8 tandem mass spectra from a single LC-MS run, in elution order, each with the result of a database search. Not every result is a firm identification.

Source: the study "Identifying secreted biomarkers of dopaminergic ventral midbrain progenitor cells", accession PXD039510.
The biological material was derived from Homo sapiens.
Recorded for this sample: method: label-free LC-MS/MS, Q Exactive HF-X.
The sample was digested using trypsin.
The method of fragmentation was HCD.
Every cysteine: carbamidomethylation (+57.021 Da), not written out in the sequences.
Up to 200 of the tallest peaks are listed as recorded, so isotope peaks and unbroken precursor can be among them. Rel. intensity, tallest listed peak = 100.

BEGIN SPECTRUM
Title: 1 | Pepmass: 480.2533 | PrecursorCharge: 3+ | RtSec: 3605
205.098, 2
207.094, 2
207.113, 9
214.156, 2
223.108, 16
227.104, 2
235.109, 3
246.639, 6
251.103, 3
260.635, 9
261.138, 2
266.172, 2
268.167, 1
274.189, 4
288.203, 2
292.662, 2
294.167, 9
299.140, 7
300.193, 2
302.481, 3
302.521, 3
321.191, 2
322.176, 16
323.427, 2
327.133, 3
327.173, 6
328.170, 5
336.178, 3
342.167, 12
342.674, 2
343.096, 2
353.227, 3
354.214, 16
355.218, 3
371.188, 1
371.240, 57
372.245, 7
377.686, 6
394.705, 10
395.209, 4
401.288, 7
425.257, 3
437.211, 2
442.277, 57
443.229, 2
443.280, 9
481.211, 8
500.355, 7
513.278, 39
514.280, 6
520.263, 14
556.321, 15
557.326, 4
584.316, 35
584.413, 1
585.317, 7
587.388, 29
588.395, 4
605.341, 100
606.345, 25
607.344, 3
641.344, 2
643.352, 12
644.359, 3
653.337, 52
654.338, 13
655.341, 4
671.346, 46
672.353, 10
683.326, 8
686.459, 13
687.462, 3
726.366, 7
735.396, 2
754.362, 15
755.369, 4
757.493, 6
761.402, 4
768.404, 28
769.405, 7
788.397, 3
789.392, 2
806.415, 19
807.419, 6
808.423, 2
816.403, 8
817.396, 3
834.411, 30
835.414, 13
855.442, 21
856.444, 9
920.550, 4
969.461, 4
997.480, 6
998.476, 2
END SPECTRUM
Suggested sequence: no reliable match
A peptide near this m/z would explain some peaks: RHPEYAVSVLLR [z=3] - y2 288.203, b2 294.167, y3 401.288, y4 500.355, b4 520.263, y5 587.388, b5 683.326, y6 686.459, b6 754.362, y7 757.493, y8 920.550

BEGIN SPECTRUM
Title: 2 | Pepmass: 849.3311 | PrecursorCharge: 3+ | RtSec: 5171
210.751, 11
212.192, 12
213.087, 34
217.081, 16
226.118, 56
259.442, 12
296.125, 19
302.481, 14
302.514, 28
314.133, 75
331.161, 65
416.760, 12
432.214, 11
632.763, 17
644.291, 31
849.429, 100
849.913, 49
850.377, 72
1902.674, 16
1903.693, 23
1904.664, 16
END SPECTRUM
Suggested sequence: unidentified

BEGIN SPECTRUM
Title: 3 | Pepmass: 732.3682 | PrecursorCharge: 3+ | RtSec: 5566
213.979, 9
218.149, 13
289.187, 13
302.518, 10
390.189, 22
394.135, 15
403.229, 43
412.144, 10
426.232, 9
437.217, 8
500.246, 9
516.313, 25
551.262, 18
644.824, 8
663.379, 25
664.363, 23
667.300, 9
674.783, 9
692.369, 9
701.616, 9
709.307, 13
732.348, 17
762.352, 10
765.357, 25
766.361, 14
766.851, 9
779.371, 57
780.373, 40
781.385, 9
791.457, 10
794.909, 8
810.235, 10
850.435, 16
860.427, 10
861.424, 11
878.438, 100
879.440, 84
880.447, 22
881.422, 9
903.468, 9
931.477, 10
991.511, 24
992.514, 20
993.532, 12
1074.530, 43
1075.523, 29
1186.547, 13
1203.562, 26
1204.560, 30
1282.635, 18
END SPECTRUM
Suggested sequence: no confident match

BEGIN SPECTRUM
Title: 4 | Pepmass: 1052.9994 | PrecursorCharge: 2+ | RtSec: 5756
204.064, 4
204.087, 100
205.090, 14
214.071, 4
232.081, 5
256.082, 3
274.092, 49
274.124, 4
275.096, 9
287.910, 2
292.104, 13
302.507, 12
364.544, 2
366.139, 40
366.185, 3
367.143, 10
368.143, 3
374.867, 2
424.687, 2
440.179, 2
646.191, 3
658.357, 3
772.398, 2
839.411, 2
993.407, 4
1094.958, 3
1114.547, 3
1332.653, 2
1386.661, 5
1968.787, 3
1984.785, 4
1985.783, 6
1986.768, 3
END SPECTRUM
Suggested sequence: EWTTTTGDVVNENPEWVK
P(correct): 0.60
Labelled peaks:
y5 658.357
y9 1114.547
y6 772.398

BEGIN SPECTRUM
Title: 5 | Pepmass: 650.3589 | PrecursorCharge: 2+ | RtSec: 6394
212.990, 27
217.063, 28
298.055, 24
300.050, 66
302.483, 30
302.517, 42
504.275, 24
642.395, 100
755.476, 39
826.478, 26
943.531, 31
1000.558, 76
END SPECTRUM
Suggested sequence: ADIGGMLPGLTVR
P(correct): 0.90
Calculated monoisotopic mass: 1298.7017 Da | Precursor error: +1.2 ppm | Cleavages seen: 4 of 12 | From protein: Cadherin EGF LAG seven-pass G-type receptor 1 (CELSR1, Q9NYQ6)
Labelled peaks:
y6 642.395
y10 1000.558
y7 755.476
y9 943.531

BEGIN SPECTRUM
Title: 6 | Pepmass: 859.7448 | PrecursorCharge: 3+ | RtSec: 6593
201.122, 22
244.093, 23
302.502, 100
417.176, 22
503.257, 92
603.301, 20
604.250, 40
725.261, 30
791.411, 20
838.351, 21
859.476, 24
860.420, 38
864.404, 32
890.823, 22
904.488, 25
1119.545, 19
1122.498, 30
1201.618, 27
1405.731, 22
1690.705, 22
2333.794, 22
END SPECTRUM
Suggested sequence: no peptide assigned

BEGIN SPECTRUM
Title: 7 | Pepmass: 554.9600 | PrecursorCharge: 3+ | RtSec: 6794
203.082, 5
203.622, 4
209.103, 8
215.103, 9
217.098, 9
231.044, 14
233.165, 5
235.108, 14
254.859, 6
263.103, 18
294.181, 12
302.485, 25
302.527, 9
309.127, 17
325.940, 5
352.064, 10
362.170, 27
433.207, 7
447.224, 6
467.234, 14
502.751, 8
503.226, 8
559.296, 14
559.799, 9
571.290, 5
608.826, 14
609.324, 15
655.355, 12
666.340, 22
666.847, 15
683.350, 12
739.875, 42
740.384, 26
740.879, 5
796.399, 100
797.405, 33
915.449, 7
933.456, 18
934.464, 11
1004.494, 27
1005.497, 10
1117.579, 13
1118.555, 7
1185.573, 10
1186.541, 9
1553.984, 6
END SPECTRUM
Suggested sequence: ALFDVLAHPQNYFK
P(correct): 0.99
Calculated monoisotopic mass: 1661.8566 Da | Precursor error: +1.0 ppm | Cleavages seen: 9 of 13
Labelled peaks:
y6 796.399
y12++ 739.875
y6 isotope 797.405
y8 1004.494
int(FDV) 362.170
y11++ 666.340
int(FD) 263.103
y7 933.456
y10++ isotope 609.324
y11++ isotope 666.847
y10++ 608.826
y9++ 559.296
int(FD-CO) 235.108
y7++ 467.234
y9 1117.579
y2 294.181
y7 isotope 934.464
y8 isotope 1005.497
y9++ isotope 559.799
int(DV) 215.103
int(PQNY) 503.226
int(AH) 209.103
y8++ 502.751
b4 447.224
y4 571.290

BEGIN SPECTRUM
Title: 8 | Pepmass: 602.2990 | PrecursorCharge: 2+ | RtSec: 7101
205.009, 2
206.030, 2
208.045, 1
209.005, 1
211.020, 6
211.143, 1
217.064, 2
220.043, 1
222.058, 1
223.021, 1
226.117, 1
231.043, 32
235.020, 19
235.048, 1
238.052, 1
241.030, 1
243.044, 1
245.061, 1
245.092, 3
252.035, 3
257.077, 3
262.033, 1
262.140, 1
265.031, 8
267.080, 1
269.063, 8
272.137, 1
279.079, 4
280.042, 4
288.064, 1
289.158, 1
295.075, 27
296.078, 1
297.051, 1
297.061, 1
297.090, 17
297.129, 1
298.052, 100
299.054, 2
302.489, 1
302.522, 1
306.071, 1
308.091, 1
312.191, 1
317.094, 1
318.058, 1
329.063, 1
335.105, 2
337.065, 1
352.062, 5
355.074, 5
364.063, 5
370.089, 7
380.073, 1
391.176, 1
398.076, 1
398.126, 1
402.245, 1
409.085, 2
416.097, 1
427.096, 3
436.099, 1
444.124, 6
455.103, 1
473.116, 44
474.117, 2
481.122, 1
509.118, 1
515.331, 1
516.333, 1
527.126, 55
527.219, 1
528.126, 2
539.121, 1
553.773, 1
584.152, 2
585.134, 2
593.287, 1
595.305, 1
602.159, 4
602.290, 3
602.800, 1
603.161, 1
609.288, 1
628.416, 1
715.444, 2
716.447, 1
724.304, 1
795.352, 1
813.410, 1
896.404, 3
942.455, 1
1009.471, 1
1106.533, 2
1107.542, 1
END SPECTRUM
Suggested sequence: EKSYTGIYDK
P(correct): 0.60
Labelled peaks:
y2 262.140
y5 595.305
b5 609.288
y5-H2O++ 289.158
b8 942.455
precursor-H2O++ 593.287